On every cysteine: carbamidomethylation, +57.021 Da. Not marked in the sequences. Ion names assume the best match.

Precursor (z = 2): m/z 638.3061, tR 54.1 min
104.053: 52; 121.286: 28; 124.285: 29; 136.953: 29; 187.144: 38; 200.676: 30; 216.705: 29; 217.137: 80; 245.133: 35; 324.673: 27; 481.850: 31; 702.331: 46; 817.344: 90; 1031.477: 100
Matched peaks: y(5) = 702.331, y(6) +D = 817.344, y(8) +TI = 1031.477, b(2) +ML = 245.133, a(2) = 217.137, Imm-M = 104.053
Leading candidate: MLTIDYNSYR - fairly confident
Modifications: none
Molecular formula: C56H86N14O18S
Calculated monoisotopic mass: 1274.5965 Da
Mass error: +0.9 ppm
Bond coverage: 3 of 9
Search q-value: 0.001
Stretches of unproven order: M1-L2, T3-I4, Y6-R10

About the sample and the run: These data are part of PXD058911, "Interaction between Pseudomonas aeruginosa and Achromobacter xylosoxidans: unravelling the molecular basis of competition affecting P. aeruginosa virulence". Species in the dataset: Pseudomonas aeruginosa and Achromobacter xylosoxidans. The study examines how interaction with Achromobacter xylosoxidans reduces the virulence of Pseudomonas aeruginosa, using label-free proteomics. Proteolysis was carried out with trypsin. Note that the instrument was Q Exactive HF.